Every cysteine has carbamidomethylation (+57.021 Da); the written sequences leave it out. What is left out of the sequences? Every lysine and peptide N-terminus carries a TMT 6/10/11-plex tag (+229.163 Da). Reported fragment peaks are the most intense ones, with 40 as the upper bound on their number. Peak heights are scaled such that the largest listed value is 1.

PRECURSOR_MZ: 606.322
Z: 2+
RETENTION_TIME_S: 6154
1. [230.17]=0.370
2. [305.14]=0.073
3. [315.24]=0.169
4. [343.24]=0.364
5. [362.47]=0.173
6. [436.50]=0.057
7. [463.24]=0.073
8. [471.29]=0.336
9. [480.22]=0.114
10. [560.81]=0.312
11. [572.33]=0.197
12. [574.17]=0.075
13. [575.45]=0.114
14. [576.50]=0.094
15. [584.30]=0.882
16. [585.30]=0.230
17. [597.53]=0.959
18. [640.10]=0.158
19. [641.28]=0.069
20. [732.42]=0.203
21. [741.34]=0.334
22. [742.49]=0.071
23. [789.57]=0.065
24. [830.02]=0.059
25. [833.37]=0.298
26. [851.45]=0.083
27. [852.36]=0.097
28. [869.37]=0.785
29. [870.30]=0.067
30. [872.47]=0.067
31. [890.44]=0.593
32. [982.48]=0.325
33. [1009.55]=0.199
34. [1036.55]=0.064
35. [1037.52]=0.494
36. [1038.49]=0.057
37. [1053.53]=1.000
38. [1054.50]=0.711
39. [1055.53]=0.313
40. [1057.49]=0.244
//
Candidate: LQTCTGFR
Confidence: 99%
Competing matches: none close
PTMs: only the fixed ones
Molecular formula: C49[13C]4H87N14[15N]O15S
Calculated monoisotopic mass: 1210.6331 Da
Intensity explained: 54%
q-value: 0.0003
Source protein: Phenylalanine-4-hydroxylase (Pah, P04176)
Protein's organism: Rattus norvegicus
Precursor neutral mass: 1210.629 Da
Residues whose order the peaks leave open: none
Fragment annotation: 597.53 prec-18^2 | 869.37 y7 | 890.44 b6 | 1037.52 b7 | 343.24 b1 | 471.29 b2 | 741.34 y6 | 833.37 b5 | 732.42 b4 | 1009.55 a7 | 572.33 b3 | 315.24 a1 | 640.10 y5 | 480.22 y4 | 852.36 y7-17 | 851.45 y7-18 | 305.14 y2-17 | 463.24 y4-17 | 742.49 y6+i | 641.28 y5+i | 872.47 b6-18 | 870.30 y7+i | 1038.49 b7+i

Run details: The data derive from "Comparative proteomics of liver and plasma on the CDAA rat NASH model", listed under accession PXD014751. The biological material was derived from Rattus norvegicus. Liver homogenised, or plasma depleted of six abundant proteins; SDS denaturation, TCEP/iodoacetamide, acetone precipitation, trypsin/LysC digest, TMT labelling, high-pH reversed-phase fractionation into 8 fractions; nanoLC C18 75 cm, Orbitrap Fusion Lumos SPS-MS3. Digestion was done with trypsin. For these measurements the instrument was Orbitrap Fusion Lumos and fragmentation was done by CID. Fragments were measured at unit resolution, so match them within 0.5 m/z.